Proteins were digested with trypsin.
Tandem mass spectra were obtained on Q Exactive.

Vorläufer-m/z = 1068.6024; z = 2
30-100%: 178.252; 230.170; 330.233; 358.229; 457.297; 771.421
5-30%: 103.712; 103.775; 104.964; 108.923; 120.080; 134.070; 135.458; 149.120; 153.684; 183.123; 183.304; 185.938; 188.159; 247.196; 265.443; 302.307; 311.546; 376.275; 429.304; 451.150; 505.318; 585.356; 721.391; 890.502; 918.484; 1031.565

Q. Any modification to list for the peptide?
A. Yes, specifically a TMT 6/10/11-plex tag on the N-terminus and a TMT 6/10/11-plex tag on K15.

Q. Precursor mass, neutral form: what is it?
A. With 1.00728 as the proton mass, (m/z − 1.00728) × 2 = 2135.190 Da.

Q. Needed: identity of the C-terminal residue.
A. Lysine, i.e. K.

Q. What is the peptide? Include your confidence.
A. [+229.1629]-QVQADFITLGLSEEK[+229.1629] (99%)

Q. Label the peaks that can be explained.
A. 230.170 [cleaved tag] | 358.229 [b1] | 771.421 [b5] | 457.297 [b2] | 330.233 [a1] | 918.484 [b6] | 585.356 [b3] | 721.391 [y4] | 376.275 [y1] | 1031.565 [b7] | 429.304 [a2] | 505.318 [y2] | 120.080 [immonium F]

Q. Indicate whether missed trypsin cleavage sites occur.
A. There are none.

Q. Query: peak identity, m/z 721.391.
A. The ion observed at m/z 721.391 is y4. It represents the last 4 residues (SEEK), charge 1+.

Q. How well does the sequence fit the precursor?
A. +1.1 ppm, based on a calculated m/z of 1068.6013.